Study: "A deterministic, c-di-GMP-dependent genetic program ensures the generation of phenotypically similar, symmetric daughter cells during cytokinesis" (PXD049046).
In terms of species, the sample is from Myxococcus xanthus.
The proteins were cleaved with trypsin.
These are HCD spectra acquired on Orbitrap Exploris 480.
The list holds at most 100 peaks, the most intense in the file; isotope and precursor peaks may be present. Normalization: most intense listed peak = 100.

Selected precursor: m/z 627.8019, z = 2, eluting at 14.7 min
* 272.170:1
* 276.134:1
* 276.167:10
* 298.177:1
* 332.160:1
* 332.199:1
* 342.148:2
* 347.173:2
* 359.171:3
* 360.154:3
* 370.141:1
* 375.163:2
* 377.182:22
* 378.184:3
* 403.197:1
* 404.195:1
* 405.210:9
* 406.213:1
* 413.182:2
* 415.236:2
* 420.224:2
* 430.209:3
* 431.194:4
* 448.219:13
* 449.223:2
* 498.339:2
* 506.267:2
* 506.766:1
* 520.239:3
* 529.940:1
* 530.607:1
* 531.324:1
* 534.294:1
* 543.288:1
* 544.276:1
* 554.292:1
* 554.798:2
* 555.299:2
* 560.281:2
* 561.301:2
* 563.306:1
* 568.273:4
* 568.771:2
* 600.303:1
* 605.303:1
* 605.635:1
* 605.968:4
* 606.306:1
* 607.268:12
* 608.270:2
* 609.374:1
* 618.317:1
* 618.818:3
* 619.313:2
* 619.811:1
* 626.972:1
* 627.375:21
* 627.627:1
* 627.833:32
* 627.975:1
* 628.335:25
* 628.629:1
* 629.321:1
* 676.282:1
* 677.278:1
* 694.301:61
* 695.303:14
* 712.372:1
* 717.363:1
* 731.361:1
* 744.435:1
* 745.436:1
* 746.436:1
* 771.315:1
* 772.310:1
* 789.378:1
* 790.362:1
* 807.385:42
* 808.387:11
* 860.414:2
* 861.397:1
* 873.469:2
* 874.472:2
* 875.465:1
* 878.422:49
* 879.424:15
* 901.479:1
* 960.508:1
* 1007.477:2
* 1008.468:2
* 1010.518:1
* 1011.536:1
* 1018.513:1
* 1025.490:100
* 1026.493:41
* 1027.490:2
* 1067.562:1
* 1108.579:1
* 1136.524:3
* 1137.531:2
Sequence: TQFAISSDETR 0.99
Modifications: none
Calculated monoisotopic mass: 1253.5888 Da
Intensity explained: 74%
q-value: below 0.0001
Neutral mass: 1253.589 Da
Identified fragments:
1025.490  y9
694.301  y6
878.422  y8
807.385  y7
1026.493  y9 iso1
377.182  b3
879.424  y8 iso1
695.303  y6 iso1
448.219  b4
607.268  y5
808.387  y7 iso1
276.167  y2
405.210  y3
568.273  y10-H2O^2
431.194  b4-NH3
1136.524  y10-NH3
430.209  b4-H2O
520.239  y4
359.171  b3-H2O
378.184  b3 iso1
360.154  b3-NH3
608.270  y5 iso1
1027.490  y9 iso2
1007.477  y9-H2O
561.301  b5
568.771  y10-H2O^2 iso1
449.223  b4 iso1
347.173  int. QFA
420.224  a4
1137.531  y10-NH3 iso1
860.414  y8-H2O
789.378  y7-H2O
543.288  b5-H2O
276.134  int. QF
544.276  b5-NH3
790.362  y7-NH3
861.397  y8-NH3
717.363  b7-H2O
406.213  y3 iso1
332.199  int. FAI